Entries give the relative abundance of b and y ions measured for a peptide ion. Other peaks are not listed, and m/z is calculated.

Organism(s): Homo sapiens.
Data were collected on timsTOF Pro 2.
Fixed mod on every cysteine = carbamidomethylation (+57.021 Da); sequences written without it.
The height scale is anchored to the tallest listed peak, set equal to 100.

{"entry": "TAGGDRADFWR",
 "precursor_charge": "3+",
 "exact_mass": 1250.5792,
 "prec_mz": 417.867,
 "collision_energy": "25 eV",
 "mz": [361.198, 425.720, 483.233, 508.267, 511.744, 539.241, 540.255, 575.773, 623.294, 694.331],
 "h": [52, 70, 46, 35, 66, 39, 100, 80, 35, 31],
 "ion": ["y2", "y6++", "y7++", "y3", "y8++", "b10++", "y9++", "y10++", "y4", "y5"]}

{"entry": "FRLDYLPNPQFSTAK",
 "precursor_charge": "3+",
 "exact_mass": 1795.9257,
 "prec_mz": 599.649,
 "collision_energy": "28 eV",
 "mz": [319.198, 389.708, 406.230, 453.248, 495.256, 532.288, 553.298, 681.357, 695.351, 696.359, 778.409, 808.435, 892.452, 989.505, 1019.531],
 "h": [44, 80, 52, 77, 62, 79, 43, 11, 33, 12, 24, 100, 27, 32, 12],
 "ion": ["y3", "y7++", "y4", "b7++", "y9++", "b4", "y5", "y6", "b5", "b11++", "y7", "b6", "y8", "y9", "b8"]}

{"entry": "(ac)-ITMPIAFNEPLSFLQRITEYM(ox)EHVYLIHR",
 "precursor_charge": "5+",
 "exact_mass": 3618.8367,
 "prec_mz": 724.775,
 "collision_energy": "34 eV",
 "mz": [425.262, 669.364, 1059.052, 1059.518, 1066.579],
 "h": [60, 100, 56, 61, 87],
 "ion": ["y3", "b6", "y16++", "b9", "y8"]}

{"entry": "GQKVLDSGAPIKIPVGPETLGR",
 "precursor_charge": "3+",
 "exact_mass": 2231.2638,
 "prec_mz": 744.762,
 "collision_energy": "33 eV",
 "mz": [232.140, 314.182, 336.687, 365.198, 413.251, 414.732, 428.730, 446.272, 463.259, 477.256, 519.801, 526.335, 533.798, 583.848, 597.846, 640.390, 641.362, 654.388, 672.367, 688.917, 702.914, 728.394, 729.389, 752.448, 752.946, 796.462, 828.457, 829.485, 853.975, 856.452, 910.517, 925.510, 953.505, 960.052, 1024.099, 1029.583, 1038.594, 1066.589, 1166.689, 1194.684, 1307.768, 1376.826, 1504.885],
 "h": [15, 32, 38, 25, 91, 16, 50, 8, 54, 42, 36, 59, 33, 57, 56, 41, 60, 85, 16, 46, 17, 26, 49, 18, 8, 44, 24, 28, 49, 65, 60, 100, 15, 47, 58, 29, 31, 40, 25, 8, 8, 15, 7],
 "ion": ["y2", "b3", "y6++", "y7++", "b4", "y8++", "b9++", "y4", "y9++", "b10++", "y10++", "b5", "b11++", "y11++", "b12++", "y12++", "b6", "b13++", "y6", "y13++", "b14++", "b7", "y7", "b15++", "y15++", "y16++", "y8", "b17++", "y17++", "b9", "y18++", "y9", "b10", "y19++", "y20++", "b21++", "y10", "b11", "y11", "b12", "b13", "y13", "y15"]}

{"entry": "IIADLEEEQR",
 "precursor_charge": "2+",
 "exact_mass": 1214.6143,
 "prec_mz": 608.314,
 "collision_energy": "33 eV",
 "mz": [561.263, 690.305, 784.409, 803.389, 989.453, 1102.537],
 "h": [51, 66, 24, 66, 100, 36],
 "ion": ["y4", "y5", "b7", "y6", "y8", "y9"]}

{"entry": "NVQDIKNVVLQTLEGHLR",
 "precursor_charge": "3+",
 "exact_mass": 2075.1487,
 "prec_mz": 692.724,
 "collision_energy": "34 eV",
 "mz": [288.203, 342.177, 406.717, 413.233, 425.262, 456.251, 457.204, 482.283, 505.785, 533.804, 562.327, 570.288, 583.338, 611.326, 626.356, 676.880, 689.894, 698.383, 724.410, 753.941, 812.426, 825.458, 826.454, 867.997, 911.495, 932.026, 953.516, 1010.563, 1066.600, 1123.647, 1165.669, 1264.737, 1378.780, 1619.959],
 "h": [47, 59, 50, 28, 27, 44, 100, 83, 42, 48, 24, 62, 25, 57, 50, 50, 37, 50, 42, 68, 55, 89, 22, 24, 48, 11, 56, 47, 80, 11, 36, 37, 12, 12],
 "ion": ["y2", "b3", "b7++", "y7++", "y3", "b8++", "b4", "y4", "b9++", "y9++", "b10++", "b5", "y10++", "y5", "b11++", "b12++", "y12++", "b6", "y6", "y13++", "b7", "y7", "b15++", "y15++", "b8", "y16++", "y8", "b9", "y9", "b10", "y10", "y11", "y12", "y14"]}

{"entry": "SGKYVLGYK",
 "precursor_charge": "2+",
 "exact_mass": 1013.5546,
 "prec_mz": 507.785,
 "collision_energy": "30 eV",
 "mz": [310.176, 367.198, 436.219, 480.282, 535.287, 579.350, 648.372, 705.393, 742.413, 868.456, 870.508],
 "h": [33, 100, 42, 90, 25, 9, 44, 23, 38, 8, 19],
 "ion": ["y2", "y3", "b4", "y4", "b5", "y5", "b6", "b7", "y6", "b8", "y7"]}

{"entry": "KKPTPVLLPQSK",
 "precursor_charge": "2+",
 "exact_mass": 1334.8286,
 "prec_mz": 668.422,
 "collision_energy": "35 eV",
 "mz": [257.197, 354.250, 459.256, 572.340, 685.424, 877.587, 881.545, 982.593, 1079.646, 1102.698, 1207.741],
 "h": [7, 22, 100, 35, 8, 7, 21, 15, 41, 38, 16],
 "ion": ["b2", "b3", "y4", "y5", "y6", "b8", "y8", "y9", "y10", "b10", "y11"]}